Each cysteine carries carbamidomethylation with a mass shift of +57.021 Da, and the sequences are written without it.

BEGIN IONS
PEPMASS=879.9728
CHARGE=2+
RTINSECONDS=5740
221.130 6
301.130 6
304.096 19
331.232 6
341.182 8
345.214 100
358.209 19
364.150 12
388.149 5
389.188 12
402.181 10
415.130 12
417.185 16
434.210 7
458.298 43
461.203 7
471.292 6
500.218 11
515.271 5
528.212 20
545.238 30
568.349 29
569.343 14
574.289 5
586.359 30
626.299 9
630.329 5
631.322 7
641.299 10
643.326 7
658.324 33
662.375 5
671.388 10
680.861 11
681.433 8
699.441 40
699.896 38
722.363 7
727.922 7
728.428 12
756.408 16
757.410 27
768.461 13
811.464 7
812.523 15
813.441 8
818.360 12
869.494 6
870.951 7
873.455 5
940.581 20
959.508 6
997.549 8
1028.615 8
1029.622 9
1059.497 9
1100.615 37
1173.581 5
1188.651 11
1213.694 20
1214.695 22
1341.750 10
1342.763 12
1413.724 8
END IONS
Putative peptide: N[Deamidated]GMLKICELLQIPTK [likely]; or N[Deamidated]GMLKLCELLQIPTK [unlikely]
Fragment annotation (first sequence):
b3 304.096
y3 345.214
a4 389.188
b4 417.185
y4 458.298
y8²⁺ 471.292
y5-H2O 568.349
y5 586.359
y6-H2O 681.433
y6 699.441
y12²⁺ 728.428
b13²⁺ 756.408
y7 812.523
b10 1173.581
y10 1214.695
y11 1342.763

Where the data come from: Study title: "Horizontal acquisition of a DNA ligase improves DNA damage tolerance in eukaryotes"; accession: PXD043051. Source species: Adineta vaga. Experimental condition: material: whole animal soluble protein extract. enzyme=trypsin. The peptides were measured on timsTOF Pro.